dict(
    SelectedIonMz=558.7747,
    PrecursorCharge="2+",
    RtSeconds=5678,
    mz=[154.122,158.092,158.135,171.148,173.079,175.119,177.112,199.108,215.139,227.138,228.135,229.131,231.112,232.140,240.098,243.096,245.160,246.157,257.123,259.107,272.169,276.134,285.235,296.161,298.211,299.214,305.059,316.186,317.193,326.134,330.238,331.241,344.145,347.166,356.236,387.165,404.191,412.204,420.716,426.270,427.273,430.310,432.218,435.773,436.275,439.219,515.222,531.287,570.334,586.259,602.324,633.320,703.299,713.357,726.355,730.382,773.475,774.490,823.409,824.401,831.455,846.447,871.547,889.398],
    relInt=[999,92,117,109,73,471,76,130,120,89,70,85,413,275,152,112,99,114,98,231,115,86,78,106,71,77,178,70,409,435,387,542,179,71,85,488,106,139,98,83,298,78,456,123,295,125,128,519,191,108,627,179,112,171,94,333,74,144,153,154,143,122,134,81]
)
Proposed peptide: (pyro)-QFQQAVDAAR
Match confidence: very strong
Other contenders: none found
Modified residues: cyclisation to pyroglutamate on the N-terminus | Monoisotopic mass: 1115.5360 Da | Precursor error: -1.0 ppm | Bonds covered: 8 of 9 | Source protein: Clathrin heavy chain (CHLRE_02g101400v5, A0A2K3E2B8) | Residues the ladder does not order: Q1-F2
Peaks accounted for:
158.092	y1-NH3
175.119	y1
229.131	y2-NH3
231.112	a2
246.157	y2
259.107	b2
317.193	y3
387.165	b3
404.191	internal FQQ
420.716	y8-H2O++
432.218	y4
515.222	b4
531.287	y5
586.259	b5
602.324	y6
713.357	y7-NH3
730.382	y7

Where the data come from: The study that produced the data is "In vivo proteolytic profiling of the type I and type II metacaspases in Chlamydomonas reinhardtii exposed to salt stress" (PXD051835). Sample organism: Chlamydomonas reinhardtii. The study maps in vivo protease substrates of the two metacaspases (type I and type II) of the green alga Chlamydomonas reinhardtii under standard conditions and salt stress. Wild type and each metacaspase mutant were differentially labelled at protein N-termini, mixed 1:1, and N-terminal peptides enriched, giving four mixed samples (two mutants by two conditions). Sample conditions: material: cells; extract: N-terminal peptides enriched by strong cation exchange; mix: wild type (light label) and metacaspase mutant (heavy label). Protease: trypsin. Spectra were recorded on Q Exactive HF using HCD fragmentation.